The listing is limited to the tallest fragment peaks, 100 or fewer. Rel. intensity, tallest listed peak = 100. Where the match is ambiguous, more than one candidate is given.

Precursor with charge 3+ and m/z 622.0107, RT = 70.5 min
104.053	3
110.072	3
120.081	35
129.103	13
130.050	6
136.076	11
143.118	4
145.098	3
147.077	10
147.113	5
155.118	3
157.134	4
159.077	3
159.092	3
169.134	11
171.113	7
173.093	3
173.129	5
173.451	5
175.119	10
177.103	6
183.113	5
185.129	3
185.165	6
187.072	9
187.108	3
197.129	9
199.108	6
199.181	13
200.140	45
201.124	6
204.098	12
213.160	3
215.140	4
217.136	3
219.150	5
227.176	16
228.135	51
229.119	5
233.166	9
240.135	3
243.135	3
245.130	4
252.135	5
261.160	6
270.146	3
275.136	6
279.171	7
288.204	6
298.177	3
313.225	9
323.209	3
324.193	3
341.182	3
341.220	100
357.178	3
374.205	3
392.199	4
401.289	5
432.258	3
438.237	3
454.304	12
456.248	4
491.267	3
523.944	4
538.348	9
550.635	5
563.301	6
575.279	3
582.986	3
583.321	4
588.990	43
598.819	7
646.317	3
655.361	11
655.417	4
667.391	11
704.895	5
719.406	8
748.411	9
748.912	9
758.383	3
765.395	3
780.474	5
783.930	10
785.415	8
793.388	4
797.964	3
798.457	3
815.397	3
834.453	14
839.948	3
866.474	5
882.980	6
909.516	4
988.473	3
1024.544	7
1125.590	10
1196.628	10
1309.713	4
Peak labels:
m/z 175.119: y1 +R
m/z 288.204: y2 +I
m/z 401.289: y3 +I
m/z 538.348: y4 +H
m/z 667.391: y5 +E
m/z 780.474: y6 +I
m/z 909.516: y7 +E
m/z 1024.544: y8 +D
m/z 1125.590: y9 +T
m/z 563.301: y9++
m/z 1196.628: y10 +A
m/z 598.819: y10++
m/z 1309.713: y11 +L
m/z 655.361: y11++
m/z 704.895: y12++ +V
m/z 748.411: y13++ +S
m/z 783.930: y14++ +A
m/z 834.453: y15++ +T
m/z 882.980: y16++ +P
m/z 588.990: y16+++
m/z 197.129: b2 +VP
m/z 298.177: b3 +T
m/z 456.248: b5 +AS
m/z 438.237: b5-H2O
m/z 169.134: a2
m/z 252.135: internal PTA-H2O
m/z 270.146: internal PTA
m/z 357.178: internal PTAS
m/z 110.072: imm(H)
m/z 748.912: y13++ isotope
Call: VPTASVLATDEIEHIIR
Probability correct: 99%
Modifications: none
Calculated monoisotopic mass: 1863.0102 Da
Explained intensity: 30%
Bond coverage: 16 of 16
Measured neutral mass: 1863.010 Da

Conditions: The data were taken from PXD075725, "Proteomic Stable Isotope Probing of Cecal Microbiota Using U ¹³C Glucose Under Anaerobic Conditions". Proteomic stable isotope probing was used to identify active members of mouse cecal microbiota that assimilate carbon from glucose. Cecal microbiota were incubated anaerobically in deoxygenated M9 medium with 100% U-13C glucose, and proteins were analysed by metaproteomics to measure 13C incorporation. The sample: organism: mouse cecal microbiota; treatment: 100% U-13C glucose labelling; medium: deoxygenated M9 medium with 0.3 g/L sodium thioglycolate; setting: anaerobic incubation. The digesting enzyme was trypsin. Acquisition details: instrument Orbitrap Fusion Lumos, fragmentation HCD.